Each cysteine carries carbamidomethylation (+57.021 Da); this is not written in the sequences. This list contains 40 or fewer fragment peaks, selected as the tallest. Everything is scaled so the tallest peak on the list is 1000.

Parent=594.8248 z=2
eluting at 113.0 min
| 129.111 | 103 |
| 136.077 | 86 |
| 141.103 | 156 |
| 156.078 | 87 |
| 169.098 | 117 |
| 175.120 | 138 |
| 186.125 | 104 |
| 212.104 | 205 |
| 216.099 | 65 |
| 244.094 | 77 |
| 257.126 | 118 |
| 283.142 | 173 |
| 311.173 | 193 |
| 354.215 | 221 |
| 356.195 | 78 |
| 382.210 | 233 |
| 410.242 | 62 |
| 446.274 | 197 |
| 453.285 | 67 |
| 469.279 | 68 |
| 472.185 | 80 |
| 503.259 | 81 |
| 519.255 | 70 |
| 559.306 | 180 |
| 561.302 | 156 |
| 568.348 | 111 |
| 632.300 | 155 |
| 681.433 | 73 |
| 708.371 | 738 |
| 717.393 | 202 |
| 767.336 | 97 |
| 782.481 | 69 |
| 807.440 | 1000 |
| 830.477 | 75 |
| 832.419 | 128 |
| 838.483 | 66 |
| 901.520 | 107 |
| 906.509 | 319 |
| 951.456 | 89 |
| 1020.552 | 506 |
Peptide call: APNVVFDAISR
ID confidence: firm, 99%
PTMs: none | Mass error: +4.4 ppm | Backbone bonds with an ion: 8 of 10 | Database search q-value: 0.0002 | Protein: Hypothetical conserved protein (RHE_PF00557, Q2JY91) | Protein positions: 16-26 | Neutral mass: 1187.635 Da
Matched peaks: a2 141.103 | b2 169.098 | y1 175.120 | internal PN 212.104 | b3 283.142 | internal PNV 311.173 | a4 354.215 | b4 382.210 | internal PNVV 410.242 | y4 446.274 | y10++ 559.306 | y5 561.302 | y6 708.371 | y7 807.440 | y8 906.509 | y9 1020.552

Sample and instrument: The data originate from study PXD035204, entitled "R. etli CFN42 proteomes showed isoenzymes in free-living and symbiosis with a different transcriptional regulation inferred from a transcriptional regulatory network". The origin of the sample is Rhizobium etli CFN 42. Sample details: strain: CFN42; material: bacteroids from root nodules; setting: symbiosis with Phaseolus vulgaris; time: 18 days post-inoculation. Proteolysis: trypsin. Acquisition: HCD on LTQ.